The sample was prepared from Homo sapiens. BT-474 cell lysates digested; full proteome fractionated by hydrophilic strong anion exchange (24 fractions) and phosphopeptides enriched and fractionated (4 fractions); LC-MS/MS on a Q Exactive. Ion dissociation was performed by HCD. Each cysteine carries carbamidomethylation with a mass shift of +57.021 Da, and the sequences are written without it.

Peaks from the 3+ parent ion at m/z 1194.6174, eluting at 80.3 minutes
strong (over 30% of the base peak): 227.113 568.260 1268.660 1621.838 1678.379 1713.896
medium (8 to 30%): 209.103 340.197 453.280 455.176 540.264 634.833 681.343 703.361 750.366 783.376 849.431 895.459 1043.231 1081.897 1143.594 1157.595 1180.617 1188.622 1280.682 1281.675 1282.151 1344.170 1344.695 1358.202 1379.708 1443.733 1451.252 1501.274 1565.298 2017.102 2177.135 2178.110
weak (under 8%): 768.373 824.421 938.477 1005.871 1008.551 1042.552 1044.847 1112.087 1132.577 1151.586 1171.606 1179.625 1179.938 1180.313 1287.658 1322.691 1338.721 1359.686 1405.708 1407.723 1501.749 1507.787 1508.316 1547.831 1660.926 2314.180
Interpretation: [-17.0265]-QIDDILSVASVRPAVLQVECHPYLAQNELIAH (secure, 99%)
Monoisotopic mass: 3580.8348 Da
Bonds covered: 21 of 31
Stretches of unproven order: Q1-D4, S10-R12, P13-V15, Q17-E19, N27-E28
Fragment ions: y2 = 227.113; y11 = 1268.660; b31²⁺ = 1713.896; b5 = 568.260; b30²⁺ = 1678.379; b29²⁺ = 1621.838; b4 = 455.176; b21²⁺ = 1157.595; b28²⁺ = 1565.298; a5 = 540.264; b6 = 681.343; y3 = 340.197; b12+i = 1281.675; b8-H2O = 849.431; b12 = 1280.682; y13²⁺ = 783.376; y8 = 895.459; y26²⁺ = 1451.252; y2-H2O = 209.103; p-H2O³⁺ = 1188.622; b19 = 2017.102; y24²⁺ = 1358.202; y11²⁺ = 634.833; b25²⁺ = 1379.708; b26²⁺ = 1443.733; b7-H2O = 750.366; y4 = 453.280; b20 = 2177.135; y12²⁺ = 703.361; b21 = 2314.180; b9 = 938.477; y23²⁺ = 1322.691; b23²⁺ = 1287.658; b7 = 768.373; y27²⁺ = 1507.787; b15 = 1547.831; y25²⁺ = 1407.723; y20²⁺ = 1151.586; y9 = 1008.551; y7 = 824.421; y10 = 1171.606; y12 = 1405.708; b16 = 1660.926